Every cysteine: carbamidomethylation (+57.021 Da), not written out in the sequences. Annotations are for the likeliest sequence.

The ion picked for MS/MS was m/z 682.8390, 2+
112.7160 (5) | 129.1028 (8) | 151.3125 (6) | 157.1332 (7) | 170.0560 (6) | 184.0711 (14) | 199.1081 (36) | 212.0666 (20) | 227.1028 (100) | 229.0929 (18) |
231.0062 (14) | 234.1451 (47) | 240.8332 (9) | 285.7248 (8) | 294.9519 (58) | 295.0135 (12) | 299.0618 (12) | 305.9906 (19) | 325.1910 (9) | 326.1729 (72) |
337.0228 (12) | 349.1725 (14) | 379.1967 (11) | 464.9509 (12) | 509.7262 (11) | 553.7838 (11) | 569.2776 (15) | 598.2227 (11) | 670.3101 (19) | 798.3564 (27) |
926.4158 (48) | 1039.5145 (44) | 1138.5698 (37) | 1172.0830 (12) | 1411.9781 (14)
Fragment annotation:
227.1028	b2
326.1729	b3
926.4158	y8
234.1451	y2
1039.5145	y9
1138.5698	y10
199.1081	a2
798.3564	y7
670.3101	y6
349.1725	y3
129.1028	y1-H2O
Matches: {"PEVIQQSAYDSK": 0.99}
PTMs: none | Calculated mass: 1363.6620 Da | Precursor mass error: +1.1 ppm | Matched intensity: 58% | Bond coverage: 7 of 11 | Protein's organism: Homo sapiens | Observed mass: 1363.663 Da

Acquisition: Species sampled: Homo sapiens. Fragmentation mode: HCD.